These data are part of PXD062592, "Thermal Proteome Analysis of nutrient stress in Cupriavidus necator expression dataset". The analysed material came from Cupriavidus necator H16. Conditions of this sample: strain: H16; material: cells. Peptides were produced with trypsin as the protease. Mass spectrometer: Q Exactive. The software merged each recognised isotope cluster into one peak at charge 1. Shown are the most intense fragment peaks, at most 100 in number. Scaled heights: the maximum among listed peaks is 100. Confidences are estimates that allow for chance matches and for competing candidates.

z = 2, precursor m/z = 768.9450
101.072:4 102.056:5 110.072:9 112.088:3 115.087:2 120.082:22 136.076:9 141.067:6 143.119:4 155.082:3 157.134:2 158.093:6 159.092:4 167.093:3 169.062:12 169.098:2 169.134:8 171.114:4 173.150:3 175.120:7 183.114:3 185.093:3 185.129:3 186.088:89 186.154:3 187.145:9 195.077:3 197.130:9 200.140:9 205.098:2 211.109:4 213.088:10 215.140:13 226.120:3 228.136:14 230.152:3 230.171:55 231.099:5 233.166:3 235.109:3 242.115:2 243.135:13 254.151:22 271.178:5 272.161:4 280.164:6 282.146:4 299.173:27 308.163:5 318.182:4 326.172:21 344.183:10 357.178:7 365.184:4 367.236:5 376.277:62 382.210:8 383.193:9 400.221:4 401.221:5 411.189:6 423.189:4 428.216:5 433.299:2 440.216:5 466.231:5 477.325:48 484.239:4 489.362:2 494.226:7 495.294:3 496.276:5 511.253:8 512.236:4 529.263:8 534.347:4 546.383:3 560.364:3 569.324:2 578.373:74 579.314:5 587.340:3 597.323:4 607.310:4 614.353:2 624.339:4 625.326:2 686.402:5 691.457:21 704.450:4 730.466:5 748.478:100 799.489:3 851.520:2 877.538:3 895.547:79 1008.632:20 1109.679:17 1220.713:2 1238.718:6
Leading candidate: ANLETLFGLTTK[TMT6plex], probability 0.99
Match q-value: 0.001 | Protein: Phasin (phaP1, Q0KBV4) | Residues: 14-25 | Precursor neutral mass: 1535.875 Da | Residues the ladder does not order: A1-N2
Peak identities: 102.056 Imm-E, 120.082 Imm-F, 143.119 int GL-CO, 158.093 a2, 169.062 b2-NH3, 171.114 int GL, 186.088 b2, 187.145 int TL-CO, 197.130 int TL-H2O, 200.140 int NL-CO, 205.098 int FG, 213.088 int ET-H2O, 215.140 int TL, 228.136 int NL, 230.171 whole tag, 231.099 int ET, 243.135 int LE, 254.151 int GLT-H2O, 271.178 a3, 272.161 int GLT, 282.146 b3-NH3, 299.173 b3, 318.182 int LFG, 326.172 int LET-H2O, 344.183 int LET, 357.178 int NLE, 376.277 y1, 400.221 a4, 411.189 b4-NH3, 428.216 b4, 477.325 y2, 511.253 b5-H2O, 512.236 b5-NH3, 529.263 b5, 560.364 y3-H2O, 578.373 y3, 624.339 b6-H2O, 625.326 b6-NH3, 691.457 y4, 730.466 y5-H2O, 748.478 y5, 877.538 y6-H2O, 895.547 y6, 1008.632 y7, 1109.679 y8, 1220.713 y9-H2O, 1238.718 y9